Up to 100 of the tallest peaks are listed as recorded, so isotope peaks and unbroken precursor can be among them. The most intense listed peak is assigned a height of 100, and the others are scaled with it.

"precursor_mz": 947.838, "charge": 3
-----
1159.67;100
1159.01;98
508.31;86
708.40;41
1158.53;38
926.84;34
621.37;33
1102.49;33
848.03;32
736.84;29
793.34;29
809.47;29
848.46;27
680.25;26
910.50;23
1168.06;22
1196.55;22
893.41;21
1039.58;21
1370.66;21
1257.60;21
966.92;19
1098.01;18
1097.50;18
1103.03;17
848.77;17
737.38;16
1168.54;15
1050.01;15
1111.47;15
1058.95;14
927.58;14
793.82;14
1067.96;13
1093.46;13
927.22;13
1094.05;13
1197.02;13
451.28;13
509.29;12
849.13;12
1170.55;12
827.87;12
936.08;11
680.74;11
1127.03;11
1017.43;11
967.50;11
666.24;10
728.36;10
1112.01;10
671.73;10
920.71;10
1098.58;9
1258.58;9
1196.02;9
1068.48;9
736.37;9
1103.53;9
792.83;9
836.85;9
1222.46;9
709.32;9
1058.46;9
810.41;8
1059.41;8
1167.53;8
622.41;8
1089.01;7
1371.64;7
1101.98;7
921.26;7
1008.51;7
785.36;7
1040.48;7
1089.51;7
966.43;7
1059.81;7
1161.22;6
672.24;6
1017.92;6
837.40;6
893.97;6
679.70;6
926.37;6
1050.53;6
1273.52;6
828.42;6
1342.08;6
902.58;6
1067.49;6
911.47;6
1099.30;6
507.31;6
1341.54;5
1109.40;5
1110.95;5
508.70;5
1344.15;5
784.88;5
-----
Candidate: [TMTpro]-M[Oxidation]VNGQEELHIISMETTSIGK[TMTpro] [90%]; or [TMTpro]-MVNGQEELHIISM[Oxidation]ETTSIGK[TMTpro] [10%]
Molecular formula: C109[13C]14H207N27[15N]4O40S2; Calculated monoisotopic mass: 2840.4909 Da; Backbone bonds with an ion: 11 of 19; Neutral mass: 2840.492 Da; Residues the ladder does not order: M1-N3, G4-I10
Annotated peaks, taking the likeliest candidate:
451.28: y1
508.31: y2
621.37: y3
622.41: y3+i
708.40: y4
709.32: y4+i
736.84: b10^2
793.34: b11^2
809.47: y5
810.41: y5+i
836.85: b12^2
910.50: y6
911.47: y6+i
966.92: b14^2
1017.43: b15^2
1039.58: y7
1040.48: y7+i
1067.96: b16^2
1089.01: y17^2
1101.98: b17-H2O^2
1111.47: b17^2
1158.53: b18-H2O^2
1168.06: b18^2
1170.55: y8
1196.55: b19^2
1257.60: y9
1258.58: y9+i
1341.54: b9-NH3
1370.66: y10
1371.64: y10+i

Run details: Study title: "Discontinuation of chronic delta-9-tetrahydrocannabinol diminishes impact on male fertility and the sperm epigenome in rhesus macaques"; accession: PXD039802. This one is from Macaca mulatta. Experimental condition: run type: fraction series; material: seminal fluid; mixed conditions: pre-THC, moderate THC, heavy THC and post-discontinuation samples plus pooled reference. For digestion, trypsin was used. What were the spectra measured on? Orbitrap Fusion. Fragment tolerance: 0.5 m/z.